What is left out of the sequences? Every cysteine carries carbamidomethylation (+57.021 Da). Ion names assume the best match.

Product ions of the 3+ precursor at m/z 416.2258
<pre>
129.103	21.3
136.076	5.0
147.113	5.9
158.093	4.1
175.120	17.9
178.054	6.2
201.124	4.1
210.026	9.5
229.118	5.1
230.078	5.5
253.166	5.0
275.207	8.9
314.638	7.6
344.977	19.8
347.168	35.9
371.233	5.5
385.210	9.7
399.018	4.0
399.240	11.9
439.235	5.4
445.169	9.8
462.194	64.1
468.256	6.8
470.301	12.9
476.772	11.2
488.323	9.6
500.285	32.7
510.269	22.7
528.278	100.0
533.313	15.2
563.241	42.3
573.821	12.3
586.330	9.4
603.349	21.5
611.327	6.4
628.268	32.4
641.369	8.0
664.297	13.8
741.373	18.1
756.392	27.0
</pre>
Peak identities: 158.093 y1-17; 175.120 y1; 347.168 y3; 371.233 b3; 445.169 y4-17; 462.194 y4; 470.301 b4; 563.241 y5; 664.297 y6
Peptide: LKEVLTTN[+0.9840]GDR
Confidence: 99%
Modified residues: deamidation on N8
Formula: C52H91N15O20
Theoretical neutral mass: 1245.6565 Da
Error: -0.7 ppm
Matched intensity: 31%
Backbone bonds with an ion: 7 of 10
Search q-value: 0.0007
Protein match: ADP-ribosylglycohydrolase (CHLRE_11g477950v5, A0A2K3D8I0)
Measured neutral mass: 1245.656 Da
Order not fixed by the main ion series: L1-E3, G9-D10

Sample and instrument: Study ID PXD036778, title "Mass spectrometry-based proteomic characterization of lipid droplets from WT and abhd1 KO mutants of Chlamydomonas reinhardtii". Species: Chlamydomonas reinhardtii. Lipid droplets isolated by sucrose gradient flotation from French-press lysed N-starved cells, detergent and salt washed, trypsin digested, nanoLC-MS/MS on Q Exactive HF, label-free. Sample conditions: material: isolated lipid droplets; treatment: nitrogen starvation; genotype: abhd1-1 knockout. Proteolysis: trypsin. Mass spectrometer used: Q Exactive HF.